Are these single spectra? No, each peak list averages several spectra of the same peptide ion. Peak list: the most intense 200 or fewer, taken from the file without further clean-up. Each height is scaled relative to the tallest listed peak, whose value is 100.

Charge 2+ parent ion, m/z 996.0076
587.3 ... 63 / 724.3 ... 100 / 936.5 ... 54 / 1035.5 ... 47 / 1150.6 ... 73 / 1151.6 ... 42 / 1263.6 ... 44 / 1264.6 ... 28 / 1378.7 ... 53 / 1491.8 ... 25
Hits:
- IQEELDIDVLVHGEPER [0.99]
Explained intensity: 100%; Cleavages seen: 8 of 16
Ion assignments:
y5+ 587.3
y6+ 724.3
y8+ 936.5
y9+ 1035.5
y10+ 1150.6
y10+ iso1 1151.6
y11+ 1263.6
y11+ iso1 1264.6
y12+ 1378.7
y13+ 1491.8

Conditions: In terms of species, the sample is from Zea mays. Fragmentation used: HCD. The fragment scans are low resolution (about ±0.5 m/z).